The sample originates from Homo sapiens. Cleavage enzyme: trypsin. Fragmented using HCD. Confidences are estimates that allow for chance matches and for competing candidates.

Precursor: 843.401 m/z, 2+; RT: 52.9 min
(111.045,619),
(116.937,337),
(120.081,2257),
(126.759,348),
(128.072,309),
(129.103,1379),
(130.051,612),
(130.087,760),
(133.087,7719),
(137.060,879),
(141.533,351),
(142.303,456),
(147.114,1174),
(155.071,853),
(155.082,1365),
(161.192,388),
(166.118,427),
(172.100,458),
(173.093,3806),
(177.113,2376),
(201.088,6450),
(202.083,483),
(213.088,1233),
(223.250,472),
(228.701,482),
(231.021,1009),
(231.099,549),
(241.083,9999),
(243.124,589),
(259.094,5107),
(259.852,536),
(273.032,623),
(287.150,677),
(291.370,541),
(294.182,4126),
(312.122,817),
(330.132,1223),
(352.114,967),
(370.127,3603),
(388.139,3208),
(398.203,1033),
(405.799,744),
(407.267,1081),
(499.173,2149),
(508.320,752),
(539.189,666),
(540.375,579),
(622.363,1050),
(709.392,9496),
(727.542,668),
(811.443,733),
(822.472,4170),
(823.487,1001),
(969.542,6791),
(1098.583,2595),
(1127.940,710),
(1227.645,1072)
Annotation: 120.081 immonium F, 129.103 y_1-18, 130.087 y_1-17, 147.114 y_1, 173.093 a_2, 201.088 b_2, 202.083 int(SN), 231.099 int(EQ[+0.9840]-28), 241.083 int(EQ[+0.9840]-18), 259.094 int(EQ[+0.9840]), 294.182 y_2, 312.122 b_3-18, 330.132 b_3, 370.127 int(EQ[+0.9840]E-18), 388.139 int(EQ[+0.9840]E), 407.267 y_3, 508.320 y_4, 622.363 y_5, 709.392 y_6, 822.472 y_7, 969.542 y_8, 1098.583 y_9, 1227.645 y_10
Proposed peptides: {"AEQ[+0.9840]EEEFISNTLFK": "99%"}
Modifications: deamidation on Q3
Share of listed intensity explained: 69%
Bonds covered: 12 of 13
Protein: Coiled-coil domain-containing protein 6 (CCDC6, Q16204)
Position in protein: 105-118
Precursor neutral mass: 1684.787 Da
Order taken from the database: A1-E2